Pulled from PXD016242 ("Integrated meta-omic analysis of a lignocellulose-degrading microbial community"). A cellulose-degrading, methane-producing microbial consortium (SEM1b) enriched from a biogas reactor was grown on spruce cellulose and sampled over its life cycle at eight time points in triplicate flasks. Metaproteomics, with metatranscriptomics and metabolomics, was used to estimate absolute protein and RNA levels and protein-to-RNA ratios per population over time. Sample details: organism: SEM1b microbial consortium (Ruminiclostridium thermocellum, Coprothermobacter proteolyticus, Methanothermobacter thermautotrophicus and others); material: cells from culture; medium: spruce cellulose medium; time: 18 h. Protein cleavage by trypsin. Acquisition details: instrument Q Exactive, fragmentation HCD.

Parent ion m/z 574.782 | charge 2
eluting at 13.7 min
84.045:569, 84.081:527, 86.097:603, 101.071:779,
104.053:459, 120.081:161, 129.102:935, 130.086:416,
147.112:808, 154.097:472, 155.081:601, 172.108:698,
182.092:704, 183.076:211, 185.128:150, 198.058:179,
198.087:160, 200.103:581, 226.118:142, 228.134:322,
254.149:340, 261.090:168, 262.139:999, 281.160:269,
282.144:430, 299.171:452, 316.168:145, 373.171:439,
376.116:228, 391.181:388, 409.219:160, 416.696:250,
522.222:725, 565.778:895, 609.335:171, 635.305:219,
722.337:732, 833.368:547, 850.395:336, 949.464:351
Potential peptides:
- QAVQSIMEDK, probability 99%
Molecular formula: C47H81N13O18S
Theoretical neutral mass: 1147.5543 Da
Explained intensity: 87%
Protein match: Phosphoribosylamine--glycine ligase (purD, A3DEU8)
Position in protein: 164-173
Taxon: Acetivibrio thermocellus
Measured neutral mass: 1147.549 Da
Residues the ladder does not order: Q1-A2
Assigned peaks: [(262.139, "y2"), (129.102, "y1-H2O"), (565.778, "p-H2O++"), (147.112, "y1"), (101.071, "a1"), (722.337, "y6"), (522.222, "y4"), (182.092, "b2-H2O"), (172.108, "a2"), (86.097, "immonium L/I"), (200.103, "b2"), (84.045, "immonium E-H2O"), (833.368, "y7-NH3"), (84.081, "immonium K-NH3"), (104.053, "immonium M"), (299.171, "b3"), (373.171, "y3-H2O"), (282.144, "b3-NH3"), (130.086, "y1-NH3"), (391.181, "y3"), (949.464, "y8"), (850.395, "y7"), (228.134, "int(VQ)"), (281.160, "b3-H2O"), (416.696, "y7-H2O++"), (376.116, "int(MED)"), (635.305, "y5"), (183.076, "b2-NH3"), (609.335, "b6-H2O"), (261.090, "int(ME)"), (409.219, "b4-H2O")]